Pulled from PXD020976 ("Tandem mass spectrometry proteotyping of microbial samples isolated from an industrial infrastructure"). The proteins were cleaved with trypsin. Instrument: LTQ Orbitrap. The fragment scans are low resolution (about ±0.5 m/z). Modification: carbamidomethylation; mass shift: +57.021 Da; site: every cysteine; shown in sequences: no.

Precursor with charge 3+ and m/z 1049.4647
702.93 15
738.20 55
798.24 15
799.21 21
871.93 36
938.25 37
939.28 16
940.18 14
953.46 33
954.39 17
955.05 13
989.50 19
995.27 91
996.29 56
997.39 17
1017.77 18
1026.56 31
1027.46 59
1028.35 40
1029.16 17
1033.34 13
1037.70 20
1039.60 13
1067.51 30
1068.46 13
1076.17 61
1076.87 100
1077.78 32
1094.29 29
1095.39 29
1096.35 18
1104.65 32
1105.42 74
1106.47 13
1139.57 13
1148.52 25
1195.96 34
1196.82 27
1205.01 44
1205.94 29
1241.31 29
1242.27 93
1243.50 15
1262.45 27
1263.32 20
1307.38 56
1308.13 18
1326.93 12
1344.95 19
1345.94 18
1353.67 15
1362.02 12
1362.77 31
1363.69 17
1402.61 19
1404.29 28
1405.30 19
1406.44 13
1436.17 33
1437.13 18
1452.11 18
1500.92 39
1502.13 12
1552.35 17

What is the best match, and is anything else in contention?
1. MLVDGECDHLPEQAFYM[Oxidation]VGSIDEAFEK, 0.95

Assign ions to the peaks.
702.93 (y12²⁺); 738.20 (y6); 798.24 (b14²⁺); 871.93 (b15²⁺); 938.25 (y8); 939.28 (y8 isotope); 953.46 (b16²⁺); 995.27 (y9); 996.29 (y9 isotope); 1017.77 (b17-H2O²⁺); 1026.56 (b17²⁺); 1067.51 (b18-H2O²⁺); 1076.87 (b18²⁺); 1094.29 (y10); 1104.65 (b19²⁺); 1139.57 (b20-H2O²⁺); 1148.52 (b20²⁺); 1205.01 (b21²⁺); 1241.31 (y11); 1262.45 (b22²⁺); 1326.93 (b23²⁺); 1344.95 (y23²⁺); 1353.67 (b24-H2O²⁺); 1362.77 (b24²⁺); 1404.29 (y12); 1405.30 (y12 isotope); 1436.17 (b25²⁺); 1500.92 (b26²⁺)

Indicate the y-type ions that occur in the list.
y6, y8, y9, y10, y11, y12 and y23.

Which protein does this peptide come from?
ATP synthase subunit beta (atpD, A0AAW4QE12, Ralstonia pickettii), residues 438 to 464.